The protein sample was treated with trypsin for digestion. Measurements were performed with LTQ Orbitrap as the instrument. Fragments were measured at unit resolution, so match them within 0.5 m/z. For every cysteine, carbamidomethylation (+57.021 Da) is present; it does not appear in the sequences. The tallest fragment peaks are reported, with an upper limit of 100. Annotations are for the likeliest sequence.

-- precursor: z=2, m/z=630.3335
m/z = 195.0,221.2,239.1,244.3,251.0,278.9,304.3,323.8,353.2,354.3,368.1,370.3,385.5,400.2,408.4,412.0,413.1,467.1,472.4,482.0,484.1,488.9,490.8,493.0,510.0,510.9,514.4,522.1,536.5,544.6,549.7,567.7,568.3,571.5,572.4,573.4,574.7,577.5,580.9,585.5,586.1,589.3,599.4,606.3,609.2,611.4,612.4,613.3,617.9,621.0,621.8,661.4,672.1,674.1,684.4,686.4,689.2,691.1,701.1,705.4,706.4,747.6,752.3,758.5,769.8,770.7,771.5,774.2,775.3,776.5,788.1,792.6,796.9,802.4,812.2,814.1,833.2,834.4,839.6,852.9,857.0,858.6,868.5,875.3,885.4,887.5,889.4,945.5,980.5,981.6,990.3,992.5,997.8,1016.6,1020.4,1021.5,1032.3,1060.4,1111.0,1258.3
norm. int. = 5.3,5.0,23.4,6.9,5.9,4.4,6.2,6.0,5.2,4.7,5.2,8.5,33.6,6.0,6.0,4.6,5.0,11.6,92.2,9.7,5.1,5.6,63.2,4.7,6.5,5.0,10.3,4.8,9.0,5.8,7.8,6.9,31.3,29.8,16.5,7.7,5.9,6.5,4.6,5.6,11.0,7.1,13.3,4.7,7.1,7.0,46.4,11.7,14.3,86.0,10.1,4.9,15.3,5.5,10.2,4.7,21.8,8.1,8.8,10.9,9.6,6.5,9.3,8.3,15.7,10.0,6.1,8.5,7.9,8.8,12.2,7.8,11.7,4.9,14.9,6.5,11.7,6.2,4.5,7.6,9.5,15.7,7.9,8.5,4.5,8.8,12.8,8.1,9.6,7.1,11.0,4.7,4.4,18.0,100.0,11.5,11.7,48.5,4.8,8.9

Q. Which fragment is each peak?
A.
472.4  y4
621.0  precursor-H2O++
1060.4  y10
385.5  y3
571.5  y5
689.2  b7
858.6  y8
684.4  y6
875.3  b9
945.5  y9
661.4  a7

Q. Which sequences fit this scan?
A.
- AQDSSSIVSPIR (very strong)

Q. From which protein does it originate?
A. Os08g0543600 protein (Os08g0543600, Q0J3Z9), residues 510 to 521; the same sequence is also encoded elsewhere (other genes: 1).

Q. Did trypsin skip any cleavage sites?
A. Zero missed sites.

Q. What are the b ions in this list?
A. b7 and b9.

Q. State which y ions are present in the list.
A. y3, y4, y5, y6, y8, y9 and y10.